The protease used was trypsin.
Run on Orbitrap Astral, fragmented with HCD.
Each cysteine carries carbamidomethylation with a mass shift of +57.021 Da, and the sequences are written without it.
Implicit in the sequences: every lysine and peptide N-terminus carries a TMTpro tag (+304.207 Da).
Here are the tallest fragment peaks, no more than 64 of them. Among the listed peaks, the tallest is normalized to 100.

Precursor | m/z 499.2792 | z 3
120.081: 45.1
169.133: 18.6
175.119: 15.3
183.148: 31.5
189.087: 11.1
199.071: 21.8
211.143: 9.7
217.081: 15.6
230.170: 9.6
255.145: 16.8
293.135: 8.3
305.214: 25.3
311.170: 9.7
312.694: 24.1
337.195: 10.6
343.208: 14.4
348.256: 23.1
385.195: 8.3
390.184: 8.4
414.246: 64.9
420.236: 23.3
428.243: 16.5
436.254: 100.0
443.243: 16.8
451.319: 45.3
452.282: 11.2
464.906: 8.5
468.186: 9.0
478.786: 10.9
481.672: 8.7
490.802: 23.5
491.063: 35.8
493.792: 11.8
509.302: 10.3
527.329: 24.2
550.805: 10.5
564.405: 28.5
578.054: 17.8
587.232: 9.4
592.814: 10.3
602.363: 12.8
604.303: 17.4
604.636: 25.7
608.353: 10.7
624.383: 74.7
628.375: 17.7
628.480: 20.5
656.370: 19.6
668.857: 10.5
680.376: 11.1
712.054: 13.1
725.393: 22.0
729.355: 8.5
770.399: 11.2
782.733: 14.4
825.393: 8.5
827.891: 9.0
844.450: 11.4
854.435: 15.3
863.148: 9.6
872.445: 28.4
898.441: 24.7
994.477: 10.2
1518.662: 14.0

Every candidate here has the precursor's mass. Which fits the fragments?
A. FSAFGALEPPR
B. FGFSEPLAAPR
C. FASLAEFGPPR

(B)
Matched b and y ions by option: 2 for A, 10 for B and 2 for C.

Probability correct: 0.99
What each peak is: immonium F 120.081, y1 175.119, y2-NH3 255.145, tag ion 305.214, y6(2+) 312.694, y3 343.208, y4 414.246, b1 452.282, b2 509.302, y5 527.329, y6 624.383, a3 628.375, b3 656.370, b4-H2O 725.393, a5 844.450, b5-H2O 854.435, b5 872.445